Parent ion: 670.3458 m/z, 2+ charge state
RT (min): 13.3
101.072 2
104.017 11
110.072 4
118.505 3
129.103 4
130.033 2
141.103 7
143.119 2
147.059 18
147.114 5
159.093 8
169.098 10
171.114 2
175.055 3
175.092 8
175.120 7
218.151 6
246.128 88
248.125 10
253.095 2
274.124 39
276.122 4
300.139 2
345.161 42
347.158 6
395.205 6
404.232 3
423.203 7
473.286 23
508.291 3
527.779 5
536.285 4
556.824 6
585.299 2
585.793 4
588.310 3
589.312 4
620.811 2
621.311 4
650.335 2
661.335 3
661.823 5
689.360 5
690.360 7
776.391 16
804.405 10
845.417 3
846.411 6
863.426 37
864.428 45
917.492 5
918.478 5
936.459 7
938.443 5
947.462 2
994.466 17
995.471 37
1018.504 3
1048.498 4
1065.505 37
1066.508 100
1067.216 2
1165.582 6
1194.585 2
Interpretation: VADHINTGQWAK
Reliability: 0.90
Mods: none | Chemical formula: C59H90N18O18 | Calculated mass: 1338.6680 Da | Mass error: +6.7 ppm | Cleavages seen: 10 of 11 | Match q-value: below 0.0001 | Protein match: Phosphoserine aminotransferase (serC, A0A8S0XUR1) | Measured neutral mass: 1338.677 Da
Peak identities: 147.114 = y(1)+; 218.151 = y(2)+; 404.232 = y(3)+; 589.312 = y(5)+; 690.360 = y(6)+; 804.405 = y(7)+; 917.492 = y(8)+; 527.779 = y(9)++; 585.299 = y(10)++; 620.811 = y(11)++; 171.114 = b(2)+; 423.203 = b(4)+; 536.285 = b(5)+; 650.335 = b(6)+; 936.459 = b(9)+; 129.103 = y(1)-H2O+; 143.119 = a(2)+; 395.205 = a(4)+; 508.291 = a(5)+; 661.335 = p-H2O++; 101.072 = Q immonium; 110.072 = H immonium; 159.093 = W immonium

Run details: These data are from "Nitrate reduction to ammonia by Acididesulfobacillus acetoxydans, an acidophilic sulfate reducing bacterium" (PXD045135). The sample was prepared from Acididesulfobacillus acetoxydans. The sample: strain: DSM 29876; material: cells; medium: anoxic basal medium with glycerol and yeast extract; time: mid-exponential phase; treatment: nitrate as electron acceptor (20 mM nitrate). Peptides were produced with trypsin as the protease. Precursors were fragmented using HCD; instrument: Orbitrap Exploris 480.